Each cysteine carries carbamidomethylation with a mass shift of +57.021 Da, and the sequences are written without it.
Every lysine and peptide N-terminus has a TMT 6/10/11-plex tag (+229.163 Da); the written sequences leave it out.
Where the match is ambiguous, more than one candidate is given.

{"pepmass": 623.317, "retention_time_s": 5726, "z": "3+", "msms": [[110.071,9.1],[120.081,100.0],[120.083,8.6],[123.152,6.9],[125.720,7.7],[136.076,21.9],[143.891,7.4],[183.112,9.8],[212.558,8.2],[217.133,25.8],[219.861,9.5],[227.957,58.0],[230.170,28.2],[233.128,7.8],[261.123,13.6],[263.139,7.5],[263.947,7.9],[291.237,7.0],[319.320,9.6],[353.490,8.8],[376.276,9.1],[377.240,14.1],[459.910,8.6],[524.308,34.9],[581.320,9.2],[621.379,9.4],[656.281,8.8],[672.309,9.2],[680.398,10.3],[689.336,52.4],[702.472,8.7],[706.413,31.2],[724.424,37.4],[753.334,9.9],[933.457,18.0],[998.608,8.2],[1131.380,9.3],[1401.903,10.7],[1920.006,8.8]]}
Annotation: 656.281 = y5 | 753.334 = y6 | 377.240 = b1 | 524.308 = b2 | 724.424 = b4 | 689.336 = y6-CH4SO | 933.457 = y8-CH4SO | 706.413 = b4-H2O | 120.081 = F immonium | 136.076 = Y immonium | 230.170 = intact tag
Interpretation: FFVTFPFPYM[Oxidation]NGR
Posterior probability: 0.90
Intensity explained: 53%; Cleavages seen: 5 of 12; Observed mass: 1866.929 Da; Residues whose order the peaks leave open: V3-T4, F5-F7, Y9-R13

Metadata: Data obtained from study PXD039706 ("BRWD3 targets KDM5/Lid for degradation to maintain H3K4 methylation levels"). Sample organism: Drosophila melanogaster. Experimental condition: material: embryos; time: 18-24 h after egg laying; extract: anti-HA immunoprecipitation; mixed conditions: BRWD3-HA IP and Oregon-R control IP, 3 replicates each. Enzyme used for proteolysis: trypsin. Peptides were fragmented with HCD and the spectra were recorded on Orbitrap Fusion.